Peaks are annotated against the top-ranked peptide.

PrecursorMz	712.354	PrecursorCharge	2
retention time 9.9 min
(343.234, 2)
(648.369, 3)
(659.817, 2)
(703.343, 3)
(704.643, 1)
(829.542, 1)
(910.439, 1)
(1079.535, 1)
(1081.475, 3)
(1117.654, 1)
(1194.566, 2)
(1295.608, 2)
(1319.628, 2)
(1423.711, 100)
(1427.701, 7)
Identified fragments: y_3 at 343.234; y_6 at 648.369; y_11 at 1079.535; y_12 at 1194.566; y_13 at 1295.608; b_11 at 1081.475; prec-H2O++ at 703.343; prec at 1423.711
Proposed sequence: KTDGGTTDYAAPVK, probable
Formula: C61H98N16O23
Calculated monoisotopic mass: 1422.6991 Da
Matched intensity: 88%
Bonds covered: 5 of 13
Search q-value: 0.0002
Protein: Immunoglobulin heavy variable 3-15 (IGHV3-15, A0A0B4J1V0)
Location: 73-86
Organism: Homo sapiens
Cleavage: one end was not made by the enzyme
Order not shown by the fragments: G4-D8, Y9-A11, P12-K14

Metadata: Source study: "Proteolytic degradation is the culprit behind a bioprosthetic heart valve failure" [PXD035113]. Derived from Homo sapiens. The digestion used trypsin. MS/MS acquired on maXis.